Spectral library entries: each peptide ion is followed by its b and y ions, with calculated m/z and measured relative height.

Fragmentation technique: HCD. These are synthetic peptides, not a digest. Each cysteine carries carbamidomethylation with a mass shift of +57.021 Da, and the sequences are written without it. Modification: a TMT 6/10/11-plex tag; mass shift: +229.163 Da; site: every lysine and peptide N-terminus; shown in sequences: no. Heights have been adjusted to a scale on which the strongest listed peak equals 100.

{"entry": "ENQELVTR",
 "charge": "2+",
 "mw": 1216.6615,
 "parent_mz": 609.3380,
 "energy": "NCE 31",
 "peaks": [[175.119, 52.0, "y1"], [276.167, 10.0, "y2"], [359.213, 37.0, "b1"], [488.319, 36.0, "y4"], [601.314, 32.0, "b3"], [730.357, 100.0, "b4"], [843.441, 97.0, "b5"], [859.463, 39.0, "y7"], [942.509, 65.0, "b6"], [1043.557, 49.0, "b7"]]}

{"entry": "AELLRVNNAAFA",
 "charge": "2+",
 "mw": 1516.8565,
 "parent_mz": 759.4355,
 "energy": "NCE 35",
 "peaks": [[237.123, 20.0, "y2"], [301.207, 11.0, "b1"], [430.250, 16.0, "b2"], [513.319, 4.0, "b7 2+"], [543.334, 11.0, "b3"], [570.340, 27.0, "b8 2+"], [605.859, 50.0, "b9 2+"], [641.377, 100.0, "b10 2+"], [656.418, 15.0, "b4"], [714.912, 45.0, "b11 2+"], [812.519, 4.0, "b5"], [862.453, 6.0, "y8"], [975.537, 4.0, "y9"], [1088.621, 13.0, "y10"], [1210.711, 4.0, "b9"], [1217.664, 11.0, "y11"], [1281.748, 11.0, "b10"]]}

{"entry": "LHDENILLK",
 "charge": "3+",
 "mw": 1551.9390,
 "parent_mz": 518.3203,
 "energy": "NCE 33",
 "peaks": [[240.660, 3.0, "b2 2+"], [298.174, 11.0, "b3 2+"], [343.254, 1.0, "b1"], [362.695, 19.0, "b4 2+"], [376.276, 30.0, "y1"], [419.716, 100.0, "b5 2+"], [476.258, 25.0, "b6 2+"], [480.313, 4.0, "b2"], [489.360, 61.0, "y2"], [532.801, 2.0, "b7 2+"], [595.340, 5.0, "b3"], [602.444, 40.0, "y3"], [715.528, 4.0, "y4"], [724.383, 4.0, "b4"], [829.571, 2.0, "y5"], [838.426, 15.0, "b5"], [951.510, 4.0, "b6"]]}

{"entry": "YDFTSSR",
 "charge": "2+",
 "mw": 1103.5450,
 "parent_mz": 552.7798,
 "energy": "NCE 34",
 "peaks": [[175.119, 56.2, "y1"], [393.234, 6.2, "b1"], [508.260, 100.0, "b2"], [597.299, 87.5, "y5"], [655.329, 25.0, "b3"], [712.326, 25.0, "y6"], [756.377, 25.0, "b4"], [843.409, 25.0, "b5"], [930.441, 25.0, "b6"]]}

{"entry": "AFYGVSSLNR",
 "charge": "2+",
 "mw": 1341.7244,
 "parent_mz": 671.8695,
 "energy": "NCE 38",
 "peaks": [[175.119, 85.0, "y1"], [289.162, 10.0, "y2"], [301.207, 100.0, "b1"], [402.246, 7.5, "y3"], [448.276, 52.5, "b2"], [489.278, 10.0, "y4"], [576.310, 12.5, "y5"], [611.339, 27.5, "b3"], [668.361, 65.0, "b4"], [675.378, 5.0, "y6"], [732.400, 27.5, "y7"], [767.429, 30.0, "b5"], [854.461, 20.0, "b6"], [895.463, 27.5, "y8"], [941.493, 20.0, "b7"], [1042.532, 30.0, "y9"], [1054.577, 5.0, "b8"], [1168.620, 15.0, "b9"]]}

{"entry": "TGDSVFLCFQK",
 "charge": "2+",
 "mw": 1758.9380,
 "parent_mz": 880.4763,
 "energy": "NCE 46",
 "peaks": [[331.218, 16.0, "b1"], [376.276, 26.0, "y1"], [388.239, 8.0, "b2"], [503.266, 100.0, "b3"], [504.334, 7.0, "y2"], [590.298, 56.0, "b4"], [651.403, 6.0, "y3"], [689.367, 33.0, "b5"], [811.433, 3.0, "y4"], [836.435, 21.0, "b6"], [924.517, 2.0, "y5"], [949.519, 4.0, "b7"], [1071.586, 1.0, "y6"], [1109.550, 1.0, "b8"]]}

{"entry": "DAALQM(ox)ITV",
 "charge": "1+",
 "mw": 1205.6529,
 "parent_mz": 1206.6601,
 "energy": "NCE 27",
 "peaks": [[219.134, 1.0, "y2"], [345.197, 17.0, "b1"], [416.234, 18.0, "b2"], [479.253, 2.0, "y4"], [487.271, 46.0, "b3"], [600.355, 75.0, "b4"], [607.312, 3.0, "y5"], [728.414, 100.0, "b5"], [862.470, 3.0, "y8"], [875.449, 66.0, "b6"], [988.534, 85.0, "b7"], [1089.581, 42.0, "b8"]]}

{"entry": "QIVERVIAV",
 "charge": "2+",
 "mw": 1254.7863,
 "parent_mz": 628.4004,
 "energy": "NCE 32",
 "peaks": [[118.086, 7.0, "y1"], [189.123, 32.0, "y2"], [302.207, 6.0, "y3"], [358.229, 74.0, "b1"], [428.266, 75.0, "b5 2+"], [471.313, 40.0, "b2"], [477.800, 40.0, "b6 2+"], [534.342, 85.0, "b7 2+"], [557.377, 29.0, "y5"], [569.861, 87.0, "b8 2+"], [570.381, 100.0, "b3"], [686.420, 10.0, "y6"], [699.424, 28.0, "b4"], [785.488, 27.0, "y7"], [855.525, 2.0, "b5"], [898.572, 40.0, "y8"], [1067.677, 4.0, "b7"]]}

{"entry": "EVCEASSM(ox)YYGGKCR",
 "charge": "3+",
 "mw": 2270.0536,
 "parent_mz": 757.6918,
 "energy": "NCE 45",
 "peaks": [[175.119, 72.0, "y1"], [335.150, 10.0, "y2"], [359.213, 100.0, "b1"], [403.729, 7.0, "y5 2+"], [458.281, 65.0, "b2"], [485.261, 9.0, "y6 2+"], [566.792, 11.0, "y7 2+"], [618.312, 60.0, "b3"], [747.354, 91.0, "b4"], [806.450, 30.0, "y5"], [818.392, 43.0, "b5"], [905.424, 29.0, "b6"], [969.514, 26.0, "y6"], [992.456, 14.0, "b7"], [1132.577, 11.0, "y7"]]}